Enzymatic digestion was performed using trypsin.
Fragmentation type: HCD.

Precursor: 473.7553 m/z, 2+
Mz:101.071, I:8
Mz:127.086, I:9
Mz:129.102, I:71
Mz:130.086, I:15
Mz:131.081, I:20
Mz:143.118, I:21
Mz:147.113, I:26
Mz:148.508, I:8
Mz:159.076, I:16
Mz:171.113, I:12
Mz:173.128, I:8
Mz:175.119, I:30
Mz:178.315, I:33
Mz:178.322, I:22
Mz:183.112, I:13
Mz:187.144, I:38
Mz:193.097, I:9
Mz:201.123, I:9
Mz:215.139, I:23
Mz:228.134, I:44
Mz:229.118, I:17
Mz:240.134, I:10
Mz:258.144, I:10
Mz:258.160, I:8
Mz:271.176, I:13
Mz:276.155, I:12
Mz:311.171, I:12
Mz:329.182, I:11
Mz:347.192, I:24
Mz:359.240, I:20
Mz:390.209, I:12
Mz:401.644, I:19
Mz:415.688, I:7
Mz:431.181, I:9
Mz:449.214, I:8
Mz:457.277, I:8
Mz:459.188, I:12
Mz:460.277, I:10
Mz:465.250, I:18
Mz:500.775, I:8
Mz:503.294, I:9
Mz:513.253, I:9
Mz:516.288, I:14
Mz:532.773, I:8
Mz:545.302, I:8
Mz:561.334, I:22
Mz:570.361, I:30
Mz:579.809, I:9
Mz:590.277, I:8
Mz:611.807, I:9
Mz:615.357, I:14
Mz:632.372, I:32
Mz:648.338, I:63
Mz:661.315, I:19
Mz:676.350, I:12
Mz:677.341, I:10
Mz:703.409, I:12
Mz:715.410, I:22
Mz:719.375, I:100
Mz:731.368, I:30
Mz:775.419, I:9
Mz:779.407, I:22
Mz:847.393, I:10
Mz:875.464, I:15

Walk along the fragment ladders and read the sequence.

A precursor at m/z 473.7553 with charge 2+ means a neutral mass of 945.496 Da.

y series | from C-terminus | start H2O + H+ (19.018):
y1 147.113: +128.095 = K
y2 276.155: +129.042 = E
y3 347.192: +71.037 = A
y4 460.277: +113.085 = L/I
y6 648.338: +188.061 = a gap that fits G + M, or S + T (order open)
y7 719.375: +71.037 = A
y? 875.464: +156.089 = a gap that fits R, or G + V (order open)
Subtract the last y ion from the whole peptide (MH+): 71.04 = A

Putting the steps together: A(156.089 Da)A(188.061 Da)LAEK. This is not a full sequence. Leu and Ile weigh the same, so both are written L.

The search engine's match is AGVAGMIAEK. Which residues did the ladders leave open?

The gap of 156.089 is GV, calculated 156.090.
The gap of 188.061 is GM, calculated 188.062.
Peptide mass: 945.495 Da (calculated).

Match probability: 99%
Fragment assignments:
147.113  y1
276.155  y2
347.192  y3
460.277  y4
648.338  y6
719.375  y7
875.464  y9
228.134  b3
129.102  y1-H2O
130.086  y1-NH3
258.144  y2-H2O
329.182  y3-H2O
101.071  a2